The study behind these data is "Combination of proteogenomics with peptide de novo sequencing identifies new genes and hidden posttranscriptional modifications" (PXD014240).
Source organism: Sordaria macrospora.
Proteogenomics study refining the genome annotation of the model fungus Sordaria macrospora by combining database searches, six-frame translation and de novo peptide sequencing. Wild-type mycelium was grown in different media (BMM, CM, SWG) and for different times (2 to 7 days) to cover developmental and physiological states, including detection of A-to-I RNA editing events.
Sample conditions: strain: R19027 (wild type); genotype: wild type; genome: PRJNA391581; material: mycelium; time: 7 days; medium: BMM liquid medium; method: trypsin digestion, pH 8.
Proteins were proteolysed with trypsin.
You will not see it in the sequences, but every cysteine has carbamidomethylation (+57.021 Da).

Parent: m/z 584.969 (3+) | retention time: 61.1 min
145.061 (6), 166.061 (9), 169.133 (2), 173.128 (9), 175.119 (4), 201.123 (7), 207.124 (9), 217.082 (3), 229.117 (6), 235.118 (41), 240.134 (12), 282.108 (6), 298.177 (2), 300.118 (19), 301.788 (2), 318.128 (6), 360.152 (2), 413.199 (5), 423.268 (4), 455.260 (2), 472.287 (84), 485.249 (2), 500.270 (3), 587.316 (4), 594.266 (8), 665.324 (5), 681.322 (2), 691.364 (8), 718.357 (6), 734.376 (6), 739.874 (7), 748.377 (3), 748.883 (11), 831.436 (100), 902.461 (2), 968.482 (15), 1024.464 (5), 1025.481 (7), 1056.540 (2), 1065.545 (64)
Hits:
1. GSIDTTLPHPFDPLSR - firm, 99%
PTMs: none | Calculated mass: 1751.8842 Da | Backbone bonds with an ion: 9 of 15 | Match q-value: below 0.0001 | Precursor neutral mass: 1751.885 Da | Residues whose order the peaks leave open: G1-S2, D4-L7, P13-S15
Ion assignments: y7 831.44, y4 472.29, y9 1065.55, PH internal 235.12, DTT-H2O internal 300.12, y8 968.48, b3-H2O 240.13, SI-CO internal 173.13, PH-CO internal 207.12, PHPFD internal 594.27, SI internal 201.12, y13-NH3^2 739.87, ID internal 229.12, b2 145.06, y6 734.38, DTT internal 318.13, DPLS internal 413.20, y1 175.12, y5 587.32, y13^2 748.38, DT internal 217.08, PLS internal 298.18, PFD internal 360.15, y4-NH3 455.26